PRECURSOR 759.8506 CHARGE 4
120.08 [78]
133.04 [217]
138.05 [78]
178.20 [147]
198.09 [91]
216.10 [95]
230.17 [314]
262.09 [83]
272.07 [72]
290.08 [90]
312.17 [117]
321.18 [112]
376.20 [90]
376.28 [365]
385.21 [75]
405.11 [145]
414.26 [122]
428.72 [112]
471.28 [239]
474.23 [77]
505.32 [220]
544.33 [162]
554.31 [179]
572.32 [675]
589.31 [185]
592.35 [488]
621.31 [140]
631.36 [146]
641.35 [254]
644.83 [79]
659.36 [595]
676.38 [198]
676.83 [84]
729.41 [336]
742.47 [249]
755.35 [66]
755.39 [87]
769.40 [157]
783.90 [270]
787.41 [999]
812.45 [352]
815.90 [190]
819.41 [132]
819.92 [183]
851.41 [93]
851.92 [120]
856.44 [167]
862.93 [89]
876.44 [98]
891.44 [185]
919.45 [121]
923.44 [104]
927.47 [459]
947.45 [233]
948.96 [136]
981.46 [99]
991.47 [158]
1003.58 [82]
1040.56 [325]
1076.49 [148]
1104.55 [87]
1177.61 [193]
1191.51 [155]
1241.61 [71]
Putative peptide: (+229.16)-PSGTSQC(+57.02)EDGSAGGFQHLDM(+15.99)HSEK(+229.16) 99%
Modifications: a TMT 6/10/11-plex tag on the N-terminus, carbamidomethylation on C7, oxidation on M20 and a TMT 6/10/11-plex tag on K24
Formula: C119[13C]8H196N34[15N]2O46S2
Calculated mass: 3035.3755 Da
Precursor mass error: -0.7 ppm
Share of listed intensity explained: 84%
Backbone bonds with an ion: 18 of 23
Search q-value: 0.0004
Protein match: Cystathionine beta-synthase (Cbs, Q91WT9)
Species: Mus musculus
Residues the ladder does not order: P1-S2, G10-S11, G13-Q16
Marked peaks: 787.41: b6 | 572.32: b4 | 659.36: b5 | 592.35: y3 | 927.47: y6-CH4SO | 376.28: y1 | 812.45: y5-CH4SO | 729.41: y4 | 1040.56: y7-CH4SO | 230.17: cleaved tag | 783.90: y12-CH4SO++ | 641.35: b5-H2O | 471.28: b3 | 947.45: b7 | 505.32: y2 | 133.04: immonium C(cam) | 1177.61: y8-CH4SO | 815.90: y12++ | 589.31: y8-CH4SO++ | 891.44: y15-CH4SO++ | 819.92: y13-CH4SO++ iso1 | 554.31: b4-H2O | 544.33: a4 | 991.47: y6 | 769.40: b6-H2O | 1191.51: b9 | 1076.49: b8 | 631.36: a5 | 405.11: internal C(+57.02)ED | 621.31: y8++ | 819.41: y13-CH4SO++ | 414.26: b2 | 919.45: a7 | 851.92: y13++ iso1 | 923.44: y15++ | 876.44: y5 | 216.10: internal SQ | 851.41: y13++ | 198.09: internal SQ-H2O | 290.08: internal C(+57.02)E | 1104.55: y7 | 676.83: y9-NH3++ | 262.09: internal C(+57.02)E-CO | 120.08: immonium F | 272.07: internal C(+57.02)E-H2O | 1241.61: y8 | 755.35: precursor-H2O++++

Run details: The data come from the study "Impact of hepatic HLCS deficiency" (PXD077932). The sample analysed here came from Mus musculus. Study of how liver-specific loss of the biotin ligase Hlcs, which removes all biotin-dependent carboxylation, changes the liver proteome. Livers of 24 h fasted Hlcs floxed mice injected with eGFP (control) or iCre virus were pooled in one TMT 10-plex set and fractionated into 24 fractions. Conditions of this sample: run type: fraction series; material: liver; genotype: Hlcs floxed; time: 24 h fasted; tmt mix: eGFP-injected control and iCre-injected Hlcs liver knockout; fraction: 20. The protease used was trypsin. The spectra come from Orbitrap Fusion Lumos, and fragmentation was by HCD.